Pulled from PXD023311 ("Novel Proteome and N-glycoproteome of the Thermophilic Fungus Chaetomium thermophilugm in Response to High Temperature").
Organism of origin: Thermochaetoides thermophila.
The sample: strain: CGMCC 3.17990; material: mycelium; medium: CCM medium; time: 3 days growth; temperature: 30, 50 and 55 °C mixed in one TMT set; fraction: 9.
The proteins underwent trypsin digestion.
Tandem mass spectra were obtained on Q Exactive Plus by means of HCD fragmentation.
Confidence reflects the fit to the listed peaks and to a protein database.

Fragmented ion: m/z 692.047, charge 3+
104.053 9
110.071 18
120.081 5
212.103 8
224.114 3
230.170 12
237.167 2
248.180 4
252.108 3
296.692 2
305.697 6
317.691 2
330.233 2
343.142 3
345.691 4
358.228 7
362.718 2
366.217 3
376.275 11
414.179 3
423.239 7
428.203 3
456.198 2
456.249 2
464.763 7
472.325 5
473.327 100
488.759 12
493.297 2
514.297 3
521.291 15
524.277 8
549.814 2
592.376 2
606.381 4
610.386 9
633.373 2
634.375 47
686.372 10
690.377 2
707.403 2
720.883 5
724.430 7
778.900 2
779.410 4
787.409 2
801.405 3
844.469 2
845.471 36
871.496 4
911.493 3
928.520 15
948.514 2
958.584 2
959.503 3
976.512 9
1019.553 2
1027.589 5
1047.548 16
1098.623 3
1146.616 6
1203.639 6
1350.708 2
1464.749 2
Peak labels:
- 376.275: y1 +K(tmt)
- 473.327: y2 +P
- 237.167: y2(2+)
- 610.386: y3 +H
- 305.697: y3(2+)
- 724.430: y4 +N
- 362.718: y4(2+)
- 871.496: y5 +F
- 928.520: y6 +G
- 464.763: y6(2+)
- 1027.589: y7 +V
- 514.297: y7(2+)
- 1098.623: y8 +A
- 549.814: y8(2+)
- 720.883: y11(2+) +PNM
- 358.228: b1 +(tmt)-Q
- 521.291: b2 +Y
- 634.375: b3 +L
- 845.471: b5 +PN
- 976.512: b6 +M
- 1047.548: b7 +A
- 1146.616: b8 +V
- 1203.639: b9 +G
- 1350.708: b10 +F
- 1464.749: b11 +N
- 801.405: b12(2+) +H
- 592.376: y3-H2O
- 707.403: y4-NH3
- 911.493: y6-NH3
- 456.249: y6-NH3(2+)
- 330.233: a1
- 493.297: a2
- 606.381: a3
- 948.514: a6
- 1019.553: a7
- 686.372: parent-NH3(3+)
- 212.103: int PN
- 224.114: int NH-CO
- 252.108: int NH
- 343.142: int PNM
- 414.179: int PNMA
- 456.198: int GFNH
- 104.053: immonium M
- 110.071: immonium H
- 120.081: immonium F
- 230.170: whole tag
Assignment: (tmt)-QYLPNMAVGFNHPK(tmt) - 0.99
Formula: C90[13C]8H150N22[15N]2O23S; Intensity explained: 86%; Bond coverage: 12 of 13; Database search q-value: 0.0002; Protein: Spermidine synthase-like protein (CTHT_0062570, G0SE62); Protein positions: 131-144; Organism: Chaetomium thermophilum; Measured neutral mass: 2073.119 Da; Residues the ladder does not order: P4-N5